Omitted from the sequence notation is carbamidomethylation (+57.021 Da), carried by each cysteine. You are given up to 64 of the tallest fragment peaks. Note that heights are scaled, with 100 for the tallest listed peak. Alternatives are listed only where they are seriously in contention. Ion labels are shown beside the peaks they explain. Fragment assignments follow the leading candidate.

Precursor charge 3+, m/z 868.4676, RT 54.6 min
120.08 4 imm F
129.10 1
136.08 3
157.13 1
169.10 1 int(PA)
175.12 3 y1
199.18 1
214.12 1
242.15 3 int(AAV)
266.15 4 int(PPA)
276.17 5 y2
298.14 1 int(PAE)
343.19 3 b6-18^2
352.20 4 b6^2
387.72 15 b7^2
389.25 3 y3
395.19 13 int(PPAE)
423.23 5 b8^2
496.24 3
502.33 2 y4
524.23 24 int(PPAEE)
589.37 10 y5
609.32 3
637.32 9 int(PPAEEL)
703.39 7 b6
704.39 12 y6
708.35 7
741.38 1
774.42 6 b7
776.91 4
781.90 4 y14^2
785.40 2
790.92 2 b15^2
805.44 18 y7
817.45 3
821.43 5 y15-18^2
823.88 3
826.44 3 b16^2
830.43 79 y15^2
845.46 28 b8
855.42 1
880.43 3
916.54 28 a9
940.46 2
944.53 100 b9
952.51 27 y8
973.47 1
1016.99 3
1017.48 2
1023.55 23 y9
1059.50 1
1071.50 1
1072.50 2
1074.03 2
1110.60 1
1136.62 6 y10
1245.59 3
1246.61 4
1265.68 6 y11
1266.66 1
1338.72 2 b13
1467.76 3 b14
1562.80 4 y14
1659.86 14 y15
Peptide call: RFVATQAAVPPAEELAFTDSLITR (99%)
Modified residues: none
Calculated monoisotopic mass: 2602.3755 Da
Mass error: +2.1 ppm
Explained intensity: 89%
Neutral mass: 2602.381 Da
Stretches of unproven order: R1-Q6, P11-E13

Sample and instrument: The sample under study is from Homo sapiens. Digestion of the proteins employed trypsin. Fragmentation = HCD.